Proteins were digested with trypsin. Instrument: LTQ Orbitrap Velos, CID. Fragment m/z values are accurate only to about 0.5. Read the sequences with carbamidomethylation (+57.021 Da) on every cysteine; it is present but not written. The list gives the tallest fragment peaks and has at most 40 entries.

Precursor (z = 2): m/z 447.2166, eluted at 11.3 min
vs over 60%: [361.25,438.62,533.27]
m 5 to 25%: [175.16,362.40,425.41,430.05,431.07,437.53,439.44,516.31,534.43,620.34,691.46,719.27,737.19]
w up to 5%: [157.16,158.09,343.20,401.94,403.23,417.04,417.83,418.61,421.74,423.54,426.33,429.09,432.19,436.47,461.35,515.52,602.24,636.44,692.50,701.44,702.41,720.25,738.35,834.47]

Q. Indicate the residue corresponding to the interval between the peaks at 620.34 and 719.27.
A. The residue mass of valine (V) is 99.07, which matches the gap of 98.93.

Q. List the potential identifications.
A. RTCDSVR
Certainty: 99%
Lower-ranked matches: none

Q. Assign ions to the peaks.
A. b4 at 533.27; y3 at 361.25; parent-18(2+) at 438.62; b6 at 719.27; b5 at 620.34; b4 iso1 at 534.43; y1 at 175.16; a6 at 691.46; b4-17 at 516.31; y3 iso1 at 362.40; y1-17 at 158.09; b6-17 at 702.41; b6-18 at 701.44; y5 at 636.44; y1-18 at 157.16; b5-18 at 602.24; y3-18 at 343.20

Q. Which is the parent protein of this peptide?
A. Putative FAD-linked oxidoreductase like protein (BN1708_013952, A0A0G4LR07), residues 20 to 26.

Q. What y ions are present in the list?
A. y1, y3 and y5.

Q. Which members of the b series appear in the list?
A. b4, b5 and b6.

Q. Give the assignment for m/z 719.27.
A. Peak at m/z 719.27, assigned b6: the first 6 residues (RTCDSV), charge 1+.